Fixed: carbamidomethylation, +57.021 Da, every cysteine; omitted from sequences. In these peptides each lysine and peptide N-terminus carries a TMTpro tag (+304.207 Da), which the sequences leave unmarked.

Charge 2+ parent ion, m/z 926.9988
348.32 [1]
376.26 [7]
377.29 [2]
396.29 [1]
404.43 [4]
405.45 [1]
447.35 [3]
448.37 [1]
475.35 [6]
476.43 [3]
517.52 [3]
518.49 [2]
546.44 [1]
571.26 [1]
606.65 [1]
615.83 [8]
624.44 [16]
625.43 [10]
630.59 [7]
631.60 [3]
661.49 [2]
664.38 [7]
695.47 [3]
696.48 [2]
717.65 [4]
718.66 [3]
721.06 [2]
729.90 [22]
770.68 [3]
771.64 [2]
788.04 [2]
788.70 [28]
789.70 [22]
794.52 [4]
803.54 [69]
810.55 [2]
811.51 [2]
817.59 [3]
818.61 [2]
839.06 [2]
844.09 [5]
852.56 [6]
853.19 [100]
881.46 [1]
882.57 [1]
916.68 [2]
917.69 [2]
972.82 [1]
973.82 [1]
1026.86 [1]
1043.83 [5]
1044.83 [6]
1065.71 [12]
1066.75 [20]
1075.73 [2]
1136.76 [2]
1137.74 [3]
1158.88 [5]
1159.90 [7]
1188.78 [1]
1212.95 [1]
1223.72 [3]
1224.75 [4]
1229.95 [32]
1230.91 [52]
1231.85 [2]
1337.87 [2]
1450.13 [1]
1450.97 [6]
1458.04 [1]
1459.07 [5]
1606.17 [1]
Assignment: TSQPM(+15.99)APGVFLTQR 0.65
Measured neutral mass: 1851.983 Da
Fragment matches:
mz,ion
404.43,y3
664.38,y5
803.54,y7-NH3
475.35,b2-H2O
405.45,y3 13C
476.43,b2-H2O 13C

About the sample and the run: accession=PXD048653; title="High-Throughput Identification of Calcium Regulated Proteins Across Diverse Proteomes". Species of origin: Homo sapiens. Recorded for this sample: strain: HEK293T; material: cell lysate, soluble fraction after heating; treatment: thermal gradient 42-62 °C (PISA). Proteins were proteolysed with trypsin. Tandem mass spectra were obtained on Orbitrap Eclipse by means of CID fragmentation. The fragment scans are low resolution (about ±0.5 m/z).